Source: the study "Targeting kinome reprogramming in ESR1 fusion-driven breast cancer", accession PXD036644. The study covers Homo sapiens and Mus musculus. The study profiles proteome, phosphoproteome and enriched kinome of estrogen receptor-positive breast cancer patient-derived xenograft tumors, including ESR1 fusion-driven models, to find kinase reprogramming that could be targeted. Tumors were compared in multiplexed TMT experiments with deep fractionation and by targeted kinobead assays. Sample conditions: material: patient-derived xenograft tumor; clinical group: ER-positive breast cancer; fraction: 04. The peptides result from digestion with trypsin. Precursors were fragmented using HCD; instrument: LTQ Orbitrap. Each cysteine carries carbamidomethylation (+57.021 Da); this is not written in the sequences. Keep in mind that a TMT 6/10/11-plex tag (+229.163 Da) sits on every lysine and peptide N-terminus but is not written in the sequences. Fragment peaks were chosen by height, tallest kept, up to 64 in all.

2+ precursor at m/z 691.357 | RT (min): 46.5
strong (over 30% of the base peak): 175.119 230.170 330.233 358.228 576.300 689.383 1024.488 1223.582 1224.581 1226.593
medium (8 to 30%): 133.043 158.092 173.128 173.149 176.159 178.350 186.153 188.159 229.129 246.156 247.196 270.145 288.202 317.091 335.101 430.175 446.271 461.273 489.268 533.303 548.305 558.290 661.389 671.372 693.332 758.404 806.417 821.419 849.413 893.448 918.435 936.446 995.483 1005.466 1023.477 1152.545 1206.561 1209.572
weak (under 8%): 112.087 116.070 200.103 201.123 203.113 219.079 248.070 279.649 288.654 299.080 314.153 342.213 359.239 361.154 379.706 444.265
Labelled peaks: 175.119 is y1, 246.156 is y2, 359.239 is y3, 446.271 is y4, 533.303 is y5, 693.332 is y6, 806.417 is y7, 893.448 is y8, 1024.488 is y9, 358.228 is b1, 489.268 is b2, 576.300 is b3, 689.383 is b4, 849.413 is b5, 936.446 is b6, 1023.477 is b7, 158.092 is y1-17, 229.129 is y2-17, 342.213 is y3-17, 558.290 is b3-18, 671.372 is b4-18, 918.435 is b6-18, 1005.466 is b7-18, 330.233 is a1, 461.273 is a2, 548.305 is a3, 661.389 is a4, 821.419 is a5, 995.483 is a7, 173.128 is internal-SI-28, 201.123 is internal-SI, 219.079 is internal-MS, 248.070 is internal-CS, 317.091 is internal-CSS-18, 335.101 is internal-CSS, 361.154 is internal-SIC, 112.087 is immonium R-17, 133.043 is immonium C(cam), 230.170 is whole tag
Proposed peptides:
1. QMSICSSLAR [very high, 99%]
Mods: only the fixed ones | Molecular formula: C53[13C]4H101N16[15N]O18S2 | Calculated mass: 1380.7056 Da | Explained intensity: 71% | Cleavages seen: 9 of 9 | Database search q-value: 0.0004 | Neutral mass: 1380.699 Da | Cleavage: one end was not made by the enzyme | Stretches of unproven order: none